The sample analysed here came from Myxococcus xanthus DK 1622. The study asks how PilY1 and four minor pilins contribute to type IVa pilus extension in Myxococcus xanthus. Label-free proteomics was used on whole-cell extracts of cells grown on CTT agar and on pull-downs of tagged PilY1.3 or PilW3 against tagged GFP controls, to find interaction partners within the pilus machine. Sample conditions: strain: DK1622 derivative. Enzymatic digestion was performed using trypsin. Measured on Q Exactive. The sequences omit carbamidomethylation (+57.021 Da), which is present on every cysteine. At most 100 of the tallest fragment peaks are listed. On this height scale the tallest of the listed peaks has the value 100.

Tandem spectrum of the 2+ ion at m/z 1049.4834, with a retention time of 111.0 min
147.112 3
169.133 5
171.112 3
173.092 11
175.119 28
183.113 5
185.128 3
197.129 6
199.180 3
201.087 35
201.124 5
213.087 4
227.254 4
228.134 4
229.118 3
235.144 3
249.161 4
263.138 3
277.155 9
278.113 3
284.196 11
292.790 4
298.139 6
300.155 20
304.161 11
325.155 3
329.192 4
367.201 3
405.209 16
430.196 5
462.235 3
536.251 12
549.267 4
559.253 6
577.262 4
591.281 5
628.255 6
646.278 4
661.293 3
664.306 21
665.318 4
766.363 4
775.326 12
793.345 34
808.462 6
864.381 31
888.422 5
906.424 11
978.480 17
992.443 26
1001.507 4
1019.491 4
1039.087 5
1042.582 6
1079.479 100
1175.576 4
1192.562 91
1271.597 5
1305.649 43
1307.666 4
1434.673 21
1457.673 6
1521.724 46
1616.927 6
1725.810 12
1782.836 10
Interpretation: DSLGGFSEILSQAEQMTER
Assignment confidence: 0.90
Chemical formula: C87H140N24O34S
Calculated mass: 2096.9684 Da
Error: -7.7 ppm
Intensity explained: 75%
Backbone bonds with an ion: 15 of 18
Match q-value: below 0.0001
Order not shown by the fragments: D1-L3, S7-E8
Peak identities: 175.12 [y1 +R] | 304.16 [y2 +E] | 405.21 [y3 +T] | 536.25 [y4 +M] | 864.38 [y7 +AEQ] | 992.44 [y8 +Q] | 1079.48 [y9 +S] | 1192.56 [y10 +L] | 1521.72 [y13 +SEI] | 1725.81 [y15 +GF] | 1782.84 [y16 +G] | 430.20 [b5] | 577.26 [b6 +F] | 793.35 [b8 +SE] | 906.42 [b9 +I] | 1019.49 [b10 +L] | 1305.65 [b13 +SQA] | 1434.67 [b14 +E] | 298.14 [b3-H2O] | 559.25 [b6-H2O] | 646.28 [b7-H2O] | 775.33 [b8-H2O] | 888.42 [b9-H2O] | 1001.51 [b10-H2O] | 549.27 [a6] | 171.11 [int. LG] | 173.09 [int. AE-CO] | 183.11 [int. SL-H2O] | 201.09 [int. AE] | 201.12 [int. SL] | 228.13 [int. LGG]